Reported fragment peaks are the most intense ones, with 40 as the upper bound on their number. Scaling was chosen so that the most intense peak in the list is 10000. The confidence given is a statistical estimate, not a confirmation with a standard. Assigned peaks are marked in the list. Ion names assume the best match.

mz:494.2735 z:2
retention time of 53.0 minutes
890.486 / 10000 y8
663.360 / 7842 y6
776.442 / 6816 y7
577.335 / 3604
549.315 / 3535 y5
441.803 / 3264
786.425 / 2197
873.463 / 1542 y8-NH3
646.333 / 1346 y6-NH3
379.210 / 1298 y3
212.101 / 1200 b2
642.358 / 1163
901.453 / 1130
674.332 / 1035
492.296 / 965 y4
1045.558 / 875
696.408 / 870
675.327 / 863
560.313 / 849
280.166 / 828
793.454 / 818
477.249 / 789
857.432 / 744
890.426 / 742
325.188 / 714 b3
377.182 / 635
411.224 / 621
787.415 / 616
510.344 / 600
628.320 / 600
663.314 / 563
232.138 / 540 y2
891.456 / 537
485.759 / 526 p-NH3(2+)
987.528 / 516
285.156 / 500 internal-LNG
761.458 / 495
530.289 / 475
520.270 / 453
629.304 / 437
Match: PNLNGLFGR - 99%
Mods: none
Chemical formula: C44H70N14O12
Theoretical neutral mass: 986.5298 Da
Error: +2.7 ppm
Bond coverage: 7 of 8
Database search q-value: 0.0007
Protein match: Cytochrome c domain-containing protein (XAT740_LOCUS58705, A0A816GAB5)
Protein positions: 230-238
Measured neutral mass: 986.532 Da
Termini: one end was not made by the enzyme

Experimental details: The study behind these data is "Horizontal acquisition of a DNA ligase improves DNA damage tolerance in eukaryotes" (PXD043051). The analysed material came from Adineta vaga. Sample details: material: whole animal soluble protein extract. Enzymatic digestion was performed using trypsin. Measurements were performed with timsTOF Pro as the instrument.